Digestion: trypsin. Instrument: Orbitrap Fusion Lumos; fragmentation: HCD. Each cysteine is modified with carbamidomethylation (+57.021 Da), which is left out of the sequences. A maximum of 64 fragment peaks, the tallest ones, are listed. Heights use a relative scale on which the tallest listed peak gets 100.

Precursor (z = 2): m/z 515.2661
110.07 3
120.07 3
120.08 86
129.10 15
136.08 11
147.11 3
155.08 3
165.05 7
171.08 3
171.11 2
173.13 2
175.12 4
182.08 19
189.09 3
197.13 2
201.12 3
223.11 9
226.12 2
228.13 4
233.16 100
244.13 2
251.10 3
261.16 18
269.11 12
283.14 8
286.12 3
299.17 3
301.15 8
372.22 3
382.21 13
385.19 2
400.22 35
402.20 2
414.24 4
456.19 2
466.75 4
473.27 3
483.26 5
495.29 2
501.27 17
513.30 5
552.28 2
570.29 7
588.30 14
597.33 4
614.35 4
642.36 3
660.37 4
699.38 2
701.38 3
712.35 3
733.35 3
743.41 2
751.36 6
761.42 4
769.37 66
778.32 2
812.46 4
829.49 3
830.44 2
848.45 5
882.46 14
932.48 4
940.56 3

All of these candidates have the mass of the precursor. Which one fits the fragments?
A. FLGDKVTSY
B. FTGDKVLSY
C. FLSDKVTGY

FLGDKVTSY, option A.

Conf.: 0.99
Annotation: 233.16 is a2; 120.08 is imm(F); 769.37 is y7; 400.22 is int GDKV; 182.08 is y1; 261.16 is b2; 882.46 is y8; 269.11 is y2; 136.08 is imm(Y); 301.15 is int GDK; 751.36 is y7-H2O; 848.45 is b8; 597.33 is y5; 761.42 is b7; 660.37 is b6; 414.24 is int LGDK; 642.36 is b6-H2O; 201.12 is int VT; 712.35 is y6; 171.08 is int TS-H2O; 251.10 is y2-H2O; 189.09 is int TS; 385.19 is y7++; 173.13 is int VT-CO; 244.13 is int DK; 171.11 is int LG; 743.41 is b7-H2O; 830.44 is b8-H2O